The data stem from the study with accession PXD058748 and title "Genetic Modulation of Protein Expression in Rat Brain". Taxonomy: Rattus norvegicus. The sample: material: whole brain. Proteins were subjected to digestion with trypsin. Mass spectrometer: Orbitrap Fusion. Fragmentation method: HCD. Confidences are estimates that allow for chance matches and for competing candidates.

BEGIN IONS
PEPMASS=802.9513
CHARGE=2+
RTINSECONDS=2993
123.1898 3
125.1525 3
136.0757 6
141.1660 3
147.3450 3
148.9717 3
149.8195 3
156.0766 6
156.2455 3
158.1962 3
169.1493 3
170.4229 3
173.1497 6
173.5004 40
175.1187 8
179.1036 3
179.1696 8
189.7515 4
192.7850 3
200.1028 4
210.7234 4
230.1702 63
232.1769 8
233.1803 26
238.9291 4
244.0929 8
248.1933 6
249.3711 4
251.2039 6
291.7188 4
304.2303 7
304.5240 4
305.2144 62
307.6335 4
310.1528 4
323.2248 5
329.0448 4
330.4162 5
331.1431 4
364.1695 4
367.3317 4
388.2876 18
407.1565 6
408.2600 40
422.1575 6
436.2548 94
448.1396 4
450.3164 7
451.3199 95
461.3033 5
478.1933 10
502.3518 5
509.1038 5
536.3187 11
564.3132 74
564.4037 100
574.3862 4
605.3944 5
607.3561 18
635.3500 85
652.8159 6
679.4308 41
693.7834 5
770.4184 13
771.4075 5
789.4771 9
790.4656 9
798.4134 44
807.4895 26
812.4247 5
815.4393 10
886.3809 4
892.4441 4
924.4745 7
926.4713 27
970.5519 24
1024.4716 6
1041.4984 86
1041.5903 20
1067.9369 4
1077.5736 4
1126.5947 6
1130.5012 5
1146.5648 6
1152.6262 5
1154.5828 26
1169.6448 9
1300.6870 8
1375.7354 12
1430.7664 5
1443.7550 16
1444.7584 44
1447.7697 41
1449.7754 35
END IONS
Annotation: 136.08 imm. Y, 200.10 int QA, 244.09 int QD, 305.21 whole tag, 407.16 int YQD, 408.26 a1, 436.25 b1, 451.32 y1, 478.19 int AYQD, 536.32 a2, 564.31 b2, 564.40 y2, 607.36 a3, 635.35 b3, 679.43 y3, 770.42 a4, 789.48 y4-H2O, 790.47 y4-NH3, 798.41 b4, 807.49 y4, 926.47 b5, 970.55 y5, 1024.47 b6-NH3, 1041.50 b6, 1041.59 y6, 1126.59 a7, 1152.63 y7-NH3, 1154.58 b7, 1169.64 y7
Candidate sequences:
#1 [TMTpro]-MQAYQDIK[TMTpro] 99%
Elemental formula: C59[13C]14H119N13[15N]4O20S | Calculated monoisotopic mass: 1603.8889 Da | Precursor mass error: -0.5 ppm | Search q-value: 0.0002 | Precursor neutral mass: 1603.888 Da